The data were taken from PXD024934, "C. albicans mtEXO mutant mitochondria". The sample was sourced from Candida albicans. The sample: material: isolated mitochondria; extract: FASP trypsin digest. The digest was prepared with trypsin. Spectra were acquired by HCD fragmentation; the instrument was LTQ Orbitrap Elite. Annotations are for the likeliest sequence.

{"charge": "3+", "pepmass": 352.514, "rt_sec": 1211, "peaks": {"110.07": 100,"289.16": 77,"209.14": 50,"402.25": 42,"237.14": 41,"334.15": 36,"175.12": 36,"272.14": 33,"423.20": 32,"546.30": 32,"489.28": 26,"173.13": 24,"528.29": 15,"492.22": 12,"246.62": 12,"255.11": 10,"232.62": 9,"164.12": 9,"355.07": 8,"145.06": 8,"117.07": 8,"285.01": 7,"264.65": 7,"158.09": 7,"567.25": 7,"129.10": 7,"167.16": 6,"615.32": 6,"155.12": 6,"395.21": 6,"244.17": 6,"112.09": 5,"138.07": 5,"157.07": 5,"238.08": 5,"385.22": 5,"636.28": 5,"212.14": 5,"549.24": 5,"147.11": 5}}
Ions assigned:
| m/z | ion |
|---|---|
| 175.12 | y1 |
| 289.16 | y2 |
| 402.25 | y3 |
| 489.28 | y4 |
| 546.30 | y5 |
| 237.14 | b2 |
| 423.20 | b4 |
| 567.25 | b6 |
| 158.09 | y1-17 |
| 272.14 | y2-17 |
| 385.22 | y3-17 |
| 528.29 | y5-18 |
| 264.65 | y5-18^2+ |
| 615.32 | y6-18 |
| 334.15 | b3-18 |
| 492.22 | b5-18 |
| 246.62 | b5-18^2+ |
| 549.24 | b6-18 |
| 636.28 | b7-18 |
| 209.14 | a2 |
| 395.21 | a4 |
| 117.07 | SG-28 internal |
| 145.06 | SG internal |
| 110.07 | Imm-H |
| 112.09 | Imm-R-17 |
Best match: HVDASGSINR - 0.99
Theoretical neutral mass: 1054.5156 Da
Source protein: Small ribosomal subunit protein eS19 (RPS19A, A0A1D8PK61)
Protein positions: 93-102
Precursor neutral mass: 1054.520 Da
Order taken from the database: H1-V2, D3-A4